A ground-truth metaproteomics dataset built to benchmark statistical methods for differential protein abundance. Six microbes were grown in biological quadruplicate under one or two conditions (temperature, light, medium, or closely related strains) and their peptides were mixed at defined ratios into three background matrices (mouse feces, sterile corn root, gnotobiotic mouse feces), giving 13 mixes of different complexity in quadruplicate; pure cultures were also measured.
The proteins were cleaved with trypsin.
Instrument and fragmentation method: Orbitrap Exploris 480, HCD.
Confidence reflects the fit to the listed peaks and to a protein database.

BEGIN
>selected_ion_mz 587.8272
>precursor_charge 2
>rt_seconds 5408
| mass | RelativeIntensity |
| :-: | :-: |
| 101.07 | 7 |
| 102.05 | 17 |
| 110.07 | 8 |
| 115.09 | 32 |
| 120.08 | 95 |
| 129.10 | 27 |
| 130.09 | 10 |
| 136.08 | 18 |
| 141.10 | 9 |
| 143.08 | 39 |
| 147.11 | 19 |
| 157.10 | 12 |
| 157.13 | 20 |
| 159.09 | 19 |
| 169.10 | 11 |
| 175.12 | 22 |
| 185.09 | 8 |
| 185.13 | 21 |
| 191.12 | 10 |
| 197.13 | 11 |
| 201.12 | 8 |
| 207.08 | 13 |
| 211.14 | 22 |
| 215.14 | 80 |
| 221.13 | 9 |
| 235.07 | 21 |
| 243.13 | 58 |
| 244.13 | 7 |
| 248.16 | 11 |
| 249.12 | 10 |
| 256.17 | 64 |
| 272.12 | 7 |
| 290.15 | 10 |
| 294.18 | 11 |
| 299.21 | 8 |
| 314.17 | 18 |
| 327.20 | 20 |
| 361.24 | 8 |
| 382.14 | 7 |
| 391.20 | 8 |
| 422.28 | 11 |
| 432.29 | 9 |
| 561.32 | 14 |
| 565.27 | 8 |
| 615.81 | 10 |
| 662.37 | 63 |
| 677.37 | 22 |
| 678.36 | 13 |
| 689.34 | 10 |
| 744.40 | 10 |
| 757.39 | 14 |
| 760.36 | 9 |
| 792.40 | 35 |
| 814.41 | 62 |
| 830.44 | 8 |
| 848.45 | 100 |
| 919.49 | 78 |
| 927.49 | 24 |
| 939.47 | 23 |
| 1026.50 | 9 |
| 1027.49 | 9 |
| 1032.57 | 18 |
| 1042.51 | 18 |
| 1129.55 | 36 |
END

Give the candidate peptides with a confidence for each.
AALAWTEALTK
Match confidence: 0.99

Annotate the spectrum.
imm E 102.05
a2 115.09
y1-H2O 129.10
y1-NH3 130.09
b2 143.08
y1 147.11
int(AL-CO) 157.13
imm W 159.09
int(AL) 185.13
int(LT-H2O) 197.13
int(LT) 215.14
y2 248.16
b3 256.17
a4 299.21
b4 327.20
y3 361.24
y4 432.29
y5 561.32
y6 662.37
b8 814.41
y7-H2O 830.44
y7 848.45
y8 919.49
b9 927.49
y9 1032.57
Probably co-isolated: LEAAFTSDLGGYDKFK (3+, m/z 587.96): b2 243.13, y2 294.18, b3 314.17, y3 422.28, y6 757.39, y9 1042.51, y10 1129.55